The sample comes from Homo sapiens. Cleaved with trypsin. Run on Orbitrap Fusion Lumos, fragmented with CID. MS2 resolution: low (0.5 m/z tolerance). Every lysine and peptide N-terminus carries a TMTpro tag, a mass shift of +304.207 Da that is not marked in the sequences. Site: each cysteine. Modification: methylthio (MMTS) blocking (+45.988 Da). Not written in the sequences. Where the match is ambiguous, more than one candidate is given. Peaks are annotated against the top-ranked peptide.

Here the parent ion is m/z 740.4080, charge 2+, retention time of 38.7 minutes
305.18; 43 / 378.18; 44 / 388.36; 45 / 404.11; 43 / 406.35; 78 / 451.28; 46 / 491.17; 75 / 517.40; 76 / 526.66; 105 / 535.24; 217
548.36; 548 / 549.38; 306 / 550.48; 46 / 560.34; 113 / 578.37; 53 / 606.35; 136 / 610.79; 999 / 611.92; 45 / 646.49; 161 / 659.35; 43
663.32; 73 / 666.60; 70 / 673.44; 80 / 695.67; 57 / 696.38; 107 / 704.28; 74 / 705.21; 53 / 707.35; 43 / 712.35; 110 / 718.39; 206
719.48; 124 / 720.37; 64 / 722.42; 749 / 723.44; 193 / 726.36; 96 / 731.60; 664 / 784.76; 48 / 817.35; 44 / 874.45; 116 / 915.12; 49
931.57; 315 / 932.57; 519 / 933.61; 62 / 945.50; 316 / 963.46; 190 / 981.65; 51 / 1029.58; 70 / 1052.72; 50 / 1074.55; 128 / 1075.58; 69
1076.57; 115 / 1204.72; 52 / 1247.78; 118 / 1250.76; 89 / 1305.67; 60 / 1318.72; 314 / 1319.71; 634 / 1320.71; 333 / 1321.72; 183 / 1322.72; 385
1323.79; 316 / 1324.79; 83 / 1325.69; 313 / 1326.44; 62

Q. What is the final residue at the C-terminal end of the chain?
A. Arginine, symbol R.

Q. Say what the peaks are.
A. y3 +QTR at 404.11, y6 +GVL at 673.44, y8 +GS at 817.35, y9 +G at 874.45, y10 +A at 945.50, y11 +E at 1074.55, b1 +T at 406.35, b2 +E at 535.24, b3 +A at 606.35, b4 +G at 663.32, b5 +G at 720.37, b8 +SGV at 963.46, b9 +L at 1076.57, b10 +Q at 1204.72, b11 +T at 1305.67, a1 at 378.18, a3 at 578.37, precursor-H2O^2+ at 731.60, y11 isotope at 1075.58

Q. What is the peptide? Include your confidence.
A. TEAGGSGVLQTR (confidence 0.99)

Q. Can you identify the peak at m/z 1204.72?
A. m/z 1204.72 is labelled b10, which refers to the first 10 residues (TEAGGSGVLQ), charge 1+.

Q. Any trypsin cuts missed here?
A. None present.